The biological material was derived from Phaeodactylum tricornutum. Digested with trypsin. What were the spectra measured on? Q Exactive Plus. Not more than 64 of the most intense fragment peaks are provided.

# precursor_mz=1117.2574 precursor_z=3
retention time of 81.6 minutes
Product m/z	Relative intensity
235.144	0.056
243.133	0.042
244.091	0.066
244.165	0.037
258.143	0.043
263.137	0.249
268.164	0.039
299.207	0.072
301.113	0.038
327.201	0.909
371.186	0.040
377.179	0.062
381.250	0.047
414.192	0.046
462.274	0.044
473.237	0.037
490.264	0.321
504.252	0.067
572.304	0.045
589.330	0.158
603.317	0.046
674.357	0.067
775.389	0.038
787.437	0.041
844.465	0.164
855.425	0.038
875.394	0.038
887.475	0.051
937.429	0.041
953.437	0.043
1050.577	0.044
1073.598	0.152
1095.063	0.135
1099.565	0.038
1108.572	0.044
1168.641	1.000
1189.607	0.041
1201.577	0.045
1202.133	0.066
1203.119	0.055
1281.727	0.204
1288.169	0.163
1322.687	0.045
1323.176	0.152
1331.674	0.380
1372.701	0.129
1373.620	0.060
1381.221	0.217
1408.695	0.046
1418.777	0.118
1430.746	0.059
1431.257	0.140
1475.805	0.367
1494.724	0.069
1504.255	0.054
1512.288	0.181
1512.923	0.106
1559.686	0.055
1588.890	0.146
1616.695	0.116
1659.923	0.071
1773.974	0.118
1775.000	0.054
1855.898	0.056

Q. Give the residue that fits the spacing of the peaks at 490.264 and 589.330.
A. A residue mass of 99.068, that of valine (V), matches the observed gap of 99.066.

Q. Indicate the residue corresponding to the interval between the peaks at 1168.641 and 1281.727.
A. The gap is 113.086, which matches leucine or isoleucine (L/I), residue mass 113.084.

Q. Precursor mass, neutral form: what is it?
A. Applying (m/z − 1.00728) × 3 yields 3348.750 Da.

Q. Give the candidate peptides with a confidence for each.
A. NLVYVVSGDSSENVLNALGHLPNLGLAVSNGAR
How sure: 99%

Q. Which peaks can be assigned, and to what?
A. 235.144 (internal-VY-CO), 244.091 (internal-EN), 258.143 (internal-AVS), 263.137 (internal-VY), 299.207 (a3), 327.201 (b3), 473.237 (b4-NH3), 490.264 (b4), 504.252 (y5), 572.304 (b5-NH3), 589.330 (b5), 603.317 (y6), 674.357 (y7), 787.437 (y8), 844.465 (y9), 887.475 (y18++), 1050.577 (y21++), 1168.641 (y12), 1202.133 (y24++), 1281.727 (y13), 1288.169 (y26++), 1322.687 (y27-H2O++), 1323.176 (y27-NH3++), 1331.674 (y27++), 1372.701 (y28-NH3++), 1381.221 (y28++), 1418.777 (y14), 1430.746 (y29++), 1431.257 (y29++ 13C), 1475.805 (y15), 1512.288 (y30++), 1588.890 (y16), 1659.923 (y17), 1773.974 (y18)

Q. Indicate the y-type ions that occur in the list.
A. y5, y6, y7, y8, y9, y12, y13, y14, y15, y16, y17, y18, y21, y24, y26, y27, y28, y29 and y30.

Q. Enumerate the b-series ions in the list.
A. b3, b4 and b5.